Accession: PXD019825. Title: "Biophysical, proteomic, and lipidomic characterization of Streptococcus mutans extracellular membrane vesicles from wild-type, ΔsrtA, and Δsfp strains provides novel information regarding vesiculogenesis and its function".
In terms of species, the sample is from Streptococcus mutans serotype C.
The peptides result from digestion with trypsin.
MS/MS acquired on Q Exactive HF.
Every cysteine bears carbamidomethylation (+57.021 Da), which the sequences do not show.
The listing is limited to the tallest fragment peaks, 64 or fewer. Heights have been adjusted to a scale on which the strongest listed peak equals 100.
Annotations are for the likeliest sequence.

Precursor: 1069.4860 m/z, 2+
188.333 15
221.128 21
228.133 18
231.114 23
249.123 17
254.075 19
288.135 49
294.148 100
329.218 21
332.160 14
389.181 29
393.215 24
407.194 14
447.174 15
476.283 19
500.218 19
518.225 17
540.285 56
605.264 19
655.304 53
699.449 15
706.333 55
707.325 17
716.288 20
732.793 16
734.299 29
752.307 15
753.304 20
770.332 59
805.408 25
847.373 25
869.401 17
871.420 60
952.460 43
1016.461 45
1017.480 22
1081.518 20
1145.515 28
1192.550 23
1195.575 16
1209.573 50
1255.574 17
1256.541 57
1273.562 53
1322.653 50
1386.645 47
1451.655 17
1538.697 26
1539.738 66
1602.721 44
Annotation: 294.148 is y(2), 393.215 is y(3), 540.285 is y(4), 655.304 is y(5), 770.332 is y(6), 869.401 is y(7), 1016.461 is y(8), 1145.515 is y(9), 1273.562 is y(10), 1386.645 is y(11), 1602.721 is y(13), 407.194 is b(4), 752.307 is b(7), 329.218 is y(3)-CH4SO, 476.283 is y(4)-CH4SO, 706.333 is y(6)-CH4SO, 753.304 is y(6)-NH3, 805.408 is y(7)-CH4SO, 1081.518 is y(9)-CH4SO, 1209.573 is y(10)-CH4SO, 1255.574 is y(10)-H2O, 1256.541 is y(10)-NH3, 1322.653 is y(11)-CH4SO, 288.135 is b(3)-H2O, 389.181 is b(4)-H2O, 518.225 is b(5)-H2O, 605.264 is b(6)-H2O, 734.299 is b(7)-H2O, 847.373 is b(8)-H2O, 221.128 is internal TF-CO, 249.123 is internal TF
Interpretation: GTFTESEIQEFVDDFVM[Oxidation]K (99%)
Modifications: oxidation on M17
Calculated mass: 2136.9562 Da
Species: Streptococcus mutans
Residues whose order the peaks leave open: G1-T4, S6-E7, M17-K18